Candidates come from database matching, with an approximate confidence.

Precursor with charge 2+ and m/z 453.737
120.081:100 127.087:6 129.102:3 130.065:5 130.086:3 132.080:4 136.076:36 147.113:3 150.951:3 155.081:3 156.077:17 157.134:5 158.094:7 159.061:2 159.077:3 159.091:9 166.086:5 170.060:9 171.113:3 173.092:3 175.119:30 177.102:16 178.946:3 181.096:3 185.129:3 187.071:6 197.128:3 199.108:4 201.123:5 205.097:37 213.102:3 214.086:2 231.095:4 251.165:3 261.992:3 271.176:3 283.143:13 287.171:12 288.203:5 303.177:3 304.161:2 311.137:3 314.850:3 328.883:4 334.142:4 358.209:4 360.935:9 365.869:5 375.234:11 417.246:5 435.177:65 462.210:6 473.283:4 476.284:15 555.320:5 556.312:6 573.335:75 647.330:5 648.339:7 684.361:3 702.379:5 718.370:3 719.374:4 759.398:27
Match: FGEPTSLR
Reliability: almost certain
Explained intensity: 58%
Species: Salpingoeca rosetta
Neutral mass: 905.459 Da
Identified fragments: [(120.08, "imm(F)"), (573.34, "y5"), (205.10, "b2"), (175.12, "y1"), (759.40, "y7"), (177.10, "a2"), (476.28, "y4"), (287.17, "y5^2"), (375.23, "y3"), (158.09, "y1-17"), (187.07, "internal GE"), (556.31, "y5-17"), (288.20, "y2"), (702.38, "y6"), (201.12, "internal SL"), (555.32, "y5-18"), (358.21, "y3-17"), (334.14, "b3"), (199.11, "internal PT"), (271.18, "y2-17"), (684.36, "y6-18"), (171.11, "internal PT-28"), (159.08, "internal GE-28"), (181.10, "internal PT-18")]

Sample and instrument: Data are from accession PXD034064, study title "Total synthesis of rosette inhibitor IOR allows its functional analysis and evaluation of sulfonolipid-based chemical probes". The study examines the function and protein binding partners of the bacterial sulfonolipid IOR-1A, an inhibitor of rosette formation in the choanoflagellate Salpingoeca rosetta. Synthetic photoaffinity IOR probes were applied to live cells or lysates of S. rosetta and of the bacteria Algoriphagus machipongonensis and Echinicola pacifica. After UV crosslinking, probe-bound proteins were enriched and identified by chemical proteomics. Protease: trypsin.